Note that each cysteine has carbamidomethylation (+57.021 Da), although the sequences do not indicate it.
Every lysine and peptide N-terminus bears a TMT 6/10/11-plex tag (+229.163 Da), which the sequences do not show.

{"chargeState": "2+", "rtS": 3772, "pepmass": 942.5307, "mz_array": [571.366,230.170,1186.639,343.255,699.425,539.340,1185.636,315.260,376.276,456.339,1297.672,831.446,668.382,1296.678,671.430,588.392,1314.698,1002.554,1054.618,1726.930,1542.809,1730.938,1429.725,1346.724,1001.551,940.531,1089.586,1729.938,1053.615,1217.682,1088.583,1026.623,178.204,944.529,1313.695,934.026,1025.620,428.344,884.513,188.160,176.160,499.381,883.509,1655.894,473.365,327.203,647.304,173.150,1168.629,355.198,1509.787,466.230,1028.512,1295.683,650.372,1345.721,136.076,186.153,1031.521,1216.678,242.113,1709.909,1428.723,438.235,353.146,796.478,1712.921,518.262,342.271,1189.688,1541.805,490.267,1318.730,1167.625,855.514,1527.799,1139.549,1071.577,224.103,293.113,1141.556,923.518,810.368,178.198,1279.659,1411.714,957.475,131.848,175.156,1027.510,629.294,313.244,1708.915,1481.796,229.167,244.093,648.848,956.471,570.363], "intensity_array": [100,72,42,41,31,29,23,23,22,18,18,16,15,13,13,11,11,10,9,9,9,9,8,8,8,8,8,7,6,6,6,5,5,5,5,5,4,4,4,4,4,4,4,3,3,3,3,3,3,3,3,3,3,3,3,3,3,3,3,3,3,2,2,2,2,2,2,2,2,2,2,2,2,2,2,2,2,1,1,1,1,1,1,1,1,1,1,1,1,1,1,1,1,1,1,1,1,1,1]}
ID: LLDQPSGLYEYK (high)
Molecular formula: C82[13C]8H140N16[15N]2O25 | Calculated mass: 1883.0446 Da | Backbone bonds with an ion: 11 of 11 | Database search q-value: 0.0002 | Source protein: Phosphatidylcholine transfer protein (Pctp, P53808) | Location: 44-55 | Protein's organism: Mus musculus
Matched peaks: 136.076 Imm-Y, 224.103 internal-PSG-H2O, 230.170 tag ion, 242.113 internal-PSG, 244.093 internal-DQ, 293.113 internal-YE, 315.260 a1+, 343.255 b1+, 355.198 internal-PSGL, 376.276 y1+, 428.344 a2+, 456.339 b2+, 518.262 internal-PSGLY, 539.340 y2+, 571.366 b3+, 647.304 internal-PSGLYE, 650.372 y3-H2O+, 668.382 y3+, 671.430 a4+, 699.425 b4+, 796.478 b5+, 831.446 y4+, 855.514 a6+, 883.509 b6+, 884.513 b6+ 13C, 940.531 b7+, 944.529 y5+, 1001.551 y6+, 1002.554 y6+ 13C, 1025.620 a8+, 1026.623 a8+ 13C, 1053.615 b8+, 1088.583 y7+, 1089.586 y7+ 13C, 1167.625 y8-H2O+, 1185.636 y8+, 1216.678 b9+, 1295.683 y9-H2O+, 1296.678 y9-NH3+, 1297.672 y9-NH3+ 13C, 1313.695 y9+, 1345.721 b10+, 1428.723 y10+, 1541.805 y11+

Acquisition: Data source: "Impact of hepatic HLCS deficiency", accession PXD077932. The sample was sourced from Mus musculus. Experimental condition: run type: fraction series; material: liver; genotype: Hlcs floxed; time: 24 h fasted; tmt mix: eGFP-injected control and iCre-injected Hlcs liver knockout; fraction: 7. Enzyme: trypsin. Instrument = Orbitrap Fusion Lumos; fragmentation = HCD.